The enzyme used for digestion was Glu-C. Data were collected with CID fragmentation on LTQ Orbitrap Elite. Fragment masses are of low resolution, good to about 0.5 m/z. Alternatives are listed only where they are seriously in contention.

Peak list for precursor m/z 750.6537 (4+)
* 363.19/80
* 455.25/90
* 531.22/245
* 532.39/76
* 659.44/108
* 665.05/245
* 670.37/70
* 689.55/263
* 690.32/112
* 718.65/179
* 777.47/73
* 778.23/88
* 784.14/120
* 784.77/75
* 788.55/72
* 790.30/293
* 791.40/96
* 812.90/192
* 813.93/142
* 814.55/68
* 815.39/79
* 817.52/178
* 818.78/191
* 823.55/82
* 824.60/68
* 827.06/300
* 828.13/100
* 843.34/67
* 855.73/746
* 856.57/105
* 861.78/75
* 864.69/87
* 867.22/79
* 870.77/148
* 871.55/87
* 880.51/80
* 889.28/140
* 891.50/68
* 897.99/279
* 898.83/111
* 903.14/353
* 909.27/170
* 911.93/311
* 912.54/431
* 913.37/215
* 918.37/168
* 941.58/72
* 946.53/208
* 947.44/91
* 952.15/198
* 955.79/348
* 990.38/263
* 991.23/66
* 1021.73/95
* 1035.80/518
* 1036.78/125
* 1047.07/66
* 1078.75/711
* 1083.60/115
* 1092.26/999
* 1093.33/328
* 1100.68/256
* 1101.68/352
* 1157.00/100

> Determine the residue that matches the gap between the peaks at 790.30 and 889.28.
The two peaks differ by 98.98; this matches valine (V), residue mass 99.07.

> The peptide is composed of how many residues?
The peptide has 28 residues.

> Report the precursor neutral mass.
2998.586 Da. Working: subtract the proton mass 1.00728 from the m/z, then multiply by 4.

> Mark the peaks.
y3 at 363.19; b4 at 531.22; b4 13C at 532.39; b5 at 659.44; b11++ at 665.05; y7 at 689.55; b14++ at 777.47; b6 at 790.30; b6 13C at 791.40; y8 at 817.52; b15++ at 827.06; b16++ at 855.73; b7 at 889.28; b17-H2O++ or b26-H2O+++ at 903.14; b17++ at 911.93; b8 at 946.53; b8 13C at 947.44; b18++ at 955.79; b19++ at 1035.80; y21-H2O++ at 1047.07; b20++ at 1092.26

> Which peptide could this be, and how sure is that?
  RVC(cam)DQMVGLIRPGAVGISC(cam)IKGVAVSKE (very high, 99%)

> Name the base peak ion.
m/z 1092.26 is b20++: the first 20 residues (RVCDQMVGLIRPGAVGISCI), charge 2+.

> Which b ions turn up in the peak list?
b4, b5, b6, b7, b8, b11, b14, b15, b16, b17, b18, b19 and b20.

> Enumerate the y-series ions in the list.
y3, y7 and y8.